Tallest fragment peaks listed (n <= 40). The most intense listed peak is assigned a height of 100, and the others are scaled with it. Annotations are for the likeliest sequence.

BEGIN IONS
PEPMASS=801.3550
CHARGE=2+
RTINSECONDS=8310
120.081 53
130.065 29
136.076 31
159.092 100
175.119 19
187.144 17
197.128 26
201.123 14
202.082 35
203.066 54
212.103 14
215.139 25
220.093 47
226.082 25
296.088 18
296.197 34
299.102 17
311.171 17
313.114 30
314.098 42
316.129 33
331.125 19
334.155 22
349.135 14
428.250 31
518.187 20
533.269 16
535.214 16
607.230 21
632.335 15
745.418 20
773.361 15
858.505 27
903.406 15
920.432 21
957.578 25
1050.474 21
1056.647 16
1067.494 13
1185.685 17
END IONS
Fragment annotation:
y2: 220.093
y3: 349.135
y4: 535.214
b2: 215.139
b7: 773.361
b8: 920.432
b9: 1067.494
y2-H2O: 202.082
y2-NH3: 203.066
y3-H2O: 331.125
y4-NH3: 518.187
b2-H2O: 197.128
b3-H2O: 296.197
b8-NH3: 903.406
b9-NH3: 1050.474
a2: 187.144
int TV: 201.123
int WE: 316.129
int FW: 334.155
F immonium: 120.081
W immonium: 159.092
Top candidate: LTVAC(cam)NNFFWENS
How sure: 99%
Other possibilities: none
Mods: carbamidomethylation on C5
Molecular formula: C72H100N18O22S
Calculated mass: 1600.6980 Da
Precursor mass error: -1.6 ppm
Backbone bonds with an ion: 6 of 12
From protein: Protein S100-A1 (S100A1, P23297)
Cleavage: one end was not made by the enzyme

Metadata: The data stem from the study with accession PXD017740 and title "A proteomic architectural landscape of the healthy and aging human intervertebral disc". Organism: Homo sapiens. Spatial proteomics of human lumbar intervertebral discs from a young and an aged cadaver, sampling 11 locations (outer and inner annulus fibrosus, nucleus pulposus and transition zone) across three disc levels to build a reference proteome and describe age-related changes. The proteins had been digested by trypsin. Fragment spectra were generated by HCD and measured on Orbitrap Fusion Lumos.